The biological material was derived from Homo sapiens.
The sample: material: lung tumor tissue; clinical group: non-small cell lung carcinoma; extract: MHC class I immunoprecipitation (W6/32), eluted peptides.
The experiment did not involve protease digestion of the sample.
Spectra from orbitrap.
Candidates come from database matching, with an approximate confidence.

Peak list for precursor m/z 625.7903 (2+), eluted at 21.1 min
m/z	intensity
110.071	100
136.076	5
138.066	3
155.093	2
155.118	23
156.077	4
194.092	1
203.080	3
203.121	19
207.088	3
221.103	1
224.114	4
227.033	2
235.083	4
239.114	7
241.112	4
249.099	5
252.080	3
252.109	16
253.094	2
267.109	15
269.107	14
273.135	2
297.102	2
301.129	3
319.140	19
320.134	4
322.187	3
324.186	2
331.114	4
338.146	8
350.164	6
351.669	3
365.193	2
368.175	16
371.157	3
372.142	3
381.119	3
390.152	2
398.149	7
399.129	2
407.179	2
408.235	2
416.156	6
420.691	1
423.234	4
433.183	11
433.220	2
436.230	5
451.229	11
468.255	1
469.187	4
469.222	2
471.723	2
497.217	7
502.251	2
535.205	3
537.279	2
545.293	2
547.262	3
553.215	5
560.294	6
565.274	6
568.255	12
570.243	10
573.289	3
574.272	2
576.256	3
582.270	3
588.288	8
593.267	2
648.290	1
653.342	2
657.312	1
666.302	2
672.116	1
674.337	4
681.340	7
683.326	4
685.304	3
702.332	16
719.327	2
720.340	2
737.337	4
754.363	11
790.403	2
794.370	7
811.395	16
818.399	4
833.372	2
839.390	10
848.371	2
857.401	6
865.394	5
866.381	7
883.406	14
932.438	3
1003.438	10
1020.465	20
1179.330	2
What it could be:
#1 VMHEALHNHY | 99%
Modifications: none
Theoretical neutral mass: 1249.5662 Da
Error: -0.1 ppm
Intensity explained: 68%
Labelled peaks: 110.07: imm. H | 1020.47: y8 | 203.12: a2 | 319.14: y2 | 252.11: int. HN | 368.18: b3 | 267.11: int. HE | 269.11: int. MH | 883.41: y7 | 568.26: b5 | 451.23: int. HEAL | 754.36: y6 | 433.18: y3 | 1003.44: y8-17 | 570.24: y4 | 338.15: int. HEA | 239.11: int. HE-28 | 866.38: y7-17 | 681.34: b6 | 398.15: int. MHE | 497.22: b4 | 416.16: y3-17 | 350.16: b3-18 | 136.08: imm. Y | 553.22: y4-17 | 249.10: int. HE-18 | 436.23: int. ALHN | 865.39: y7-18 | 683.33: y5 | 320.13: int. HEA-18 | 737.34: y6-17 | 241.11: int. MH-28 | 469.19: int. MHEA | 818.40: b7 | 224.11: int. HN-28 | 932.44: b8 | 576.26: y9(2+) | 301.13: y2-18 | 322.19: int. ALH | 666.30: y5-17 | 365.19: int. LHN | 653.34: a6 | 502.25: int. LHNH | 469.22: a4 | 790.40: a7